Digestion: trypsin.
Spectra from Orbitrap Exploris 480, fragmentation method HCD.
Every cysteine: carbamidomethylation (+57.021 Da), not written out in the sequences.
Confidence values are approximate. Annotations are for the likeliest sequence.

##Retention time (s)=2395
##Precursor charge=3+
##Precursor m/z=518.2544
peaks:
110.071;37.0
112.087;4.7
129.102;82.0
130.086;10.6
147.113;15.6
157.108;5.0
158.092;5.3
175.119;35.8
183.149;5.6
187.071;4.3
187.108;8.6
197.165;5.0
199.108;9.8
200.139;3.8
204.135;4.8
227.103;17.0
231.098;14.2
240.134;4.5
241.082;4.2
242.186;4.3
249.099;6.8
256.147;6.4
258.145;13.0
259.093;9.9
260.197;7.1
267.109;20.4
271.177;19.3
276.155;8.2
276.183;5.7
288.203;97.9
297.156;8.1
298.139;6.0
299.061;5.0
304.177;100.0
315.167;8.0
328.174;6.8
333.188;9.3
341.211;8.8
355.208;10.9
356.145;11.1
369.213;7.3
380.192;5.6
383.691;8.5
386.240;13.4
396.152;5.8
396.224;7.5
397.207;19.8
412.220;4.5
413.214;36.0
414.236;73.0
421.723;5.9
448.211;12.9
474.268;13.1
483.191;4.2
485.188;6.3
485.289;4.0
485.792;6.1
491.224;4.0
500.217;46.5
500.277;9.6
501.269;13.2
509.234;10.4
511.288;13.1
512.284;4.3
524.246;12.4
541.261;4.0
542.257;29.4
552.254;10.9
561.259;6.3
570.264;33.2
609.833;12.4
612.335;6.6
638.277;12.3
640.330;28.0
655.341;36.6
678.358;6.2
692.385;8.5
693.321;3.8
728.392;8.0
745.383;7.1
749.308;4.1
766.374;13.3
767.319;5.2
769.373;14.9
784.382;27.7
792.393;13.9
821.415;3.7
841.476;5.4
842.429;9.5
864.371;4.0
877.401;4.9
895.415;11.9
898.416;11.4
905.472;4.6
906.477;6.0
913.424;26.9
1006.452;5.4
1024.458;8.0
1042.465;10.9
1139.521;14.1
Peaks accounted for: 147.113: y(1) +K; 276.155: y(2) +E; 413.214: y(3) +H; 542.257: y(4) +E; 655.341: y(5) +L; 328.174: y(5) 2+; 784.382: y(6) +E; 913.424: y(7) +E; 1042.465: y(8) +E; 1139.521: y(9) +P; 570.264: y(9) 2+; 200.139: b(2) +KA; 315.167: b(3) +D; 414.236: b(4) +V; 511.288: b(5) +P; 256.147: b(5) 2+; 640.330: b(6) +E; 769.373: b(7) +E; 898.416: b(8) +E; 129.102: y(1)-H2O; 130.086: y(1)-NH3; 258.145: y(2)-H2O; 524.246: y(4)-H2O; 766.374: y(6)-H2O; 383.691: y(6)-H2O 2+; 895.415: y(7)-H2O; 448.211: y(7)-H2O 2+; 1024.458: y(8)-H2O; 561.259: y(9)-H2O 2+; 297.156: b(3)-H2O; 298.139: b(3)-NH3; 396.224: b(4)-H2O; 397.207: b(4)-NH3; 199.108: b(4)-NH3 2+; 386.240: a(4); 612.335: a(6); 187.071: internal AD; 227.103: internal PE; 231.098: internal EE-CO; 241.082: internal EE-H2O; 249.099: internal EH-H2O; 259.093: internal EE; 267.109: internal EH; 356.145: internal PEE; 380.192: internal LEH; 396.152: internal EHE; 485.188: internal PEEE; 509.234: internal ELEH; 110.071: imm. H
Proposed sequence: KADVPEEELEHEK - very strong, 99%
PTMs: none
Theoretical neutral mass: 1551.7417 Da
Share of listed intensity explained: 57%
Bond coverage: 11 of 12
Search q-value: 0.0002
Measured neutral mass: 1551.741 Da
Residues the ladder does not order: K1-A2